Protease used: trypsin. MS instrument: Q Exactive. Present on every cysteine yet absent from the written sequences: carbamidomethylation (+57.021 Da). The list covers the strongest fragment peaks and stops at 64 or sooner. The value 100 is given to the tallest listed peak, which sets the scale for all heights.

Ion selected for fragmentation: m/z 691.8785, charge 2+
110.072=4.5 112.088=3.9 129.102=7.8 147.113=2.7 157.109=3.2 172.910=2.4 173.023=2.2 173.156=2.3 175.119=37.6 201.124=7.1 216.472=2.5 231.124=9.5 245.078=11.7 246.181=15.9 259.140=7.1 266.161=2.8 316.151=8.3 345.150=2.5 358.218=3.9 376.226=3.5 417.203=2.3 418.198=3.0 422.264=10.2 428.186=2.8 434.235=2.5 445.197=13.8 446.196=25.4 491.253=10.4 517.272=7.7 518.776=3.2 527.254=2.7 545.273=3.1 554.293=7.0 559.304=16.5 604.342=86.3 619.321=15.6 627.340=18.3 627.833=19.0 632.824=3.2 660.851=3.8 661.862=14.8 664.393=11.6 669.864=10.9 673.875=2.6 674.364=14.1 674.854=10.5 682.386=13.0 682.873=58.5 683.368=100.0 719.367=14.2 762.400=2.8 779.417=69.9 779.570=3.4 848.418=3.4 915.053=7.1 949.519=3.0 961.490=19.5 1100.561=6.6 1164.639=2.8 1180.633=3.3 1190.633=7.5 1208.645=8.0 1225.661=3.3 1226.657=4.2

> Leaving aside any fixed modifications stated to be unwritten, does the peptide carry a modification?
Nope.

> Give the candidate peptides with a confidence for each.
  KHRLEDAVSATR (prob. 99%)

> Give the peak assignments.
| m/z | ion |
|---|---|
| 110.072 | imm(H) |
| 112.088 | imm(R-NH3) |
| 157.109 | y1-H2O |
| 175.119 | y1 |
| 245.078 | internal-ED |
| 259.140 | y2-NH3 |
| 266.161 | b2 |
| 417.203 | y4-NH3 |
| 422.264 | b3 |
| 434.235 | y4 |
| 518.776 | b9^2 |
| 554.293 | b10^2 |
| 559.304 | y10^2 |
| 604.342 | y6 |
| 619.321 | y11-NH3^2 |
| 627.833 | y11^2 |
| 664.393 | b5 |
| 682.873 | p-H2O^2 |
| 683.368 | p-NH3^2 |
| 719.367 | y7 |
| 762.400 | b6-NH3 |
| 779.417 | b6 |
| 848.418 | y8 |
| 949.519 | b8 |
| 961.490 | y9 |
| 1100.561 | y10-NH3 |
| 1190.633 | b11-H2O |
| 1208.645 | b11 |

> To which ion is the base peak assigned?
That peak, m/z 683.368, is p-NH3^2: the whole peptide after loss of ammonia.

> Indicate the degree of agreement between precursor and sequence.
Calculated m/z 691.8786 implies an error of -0.1 ppm.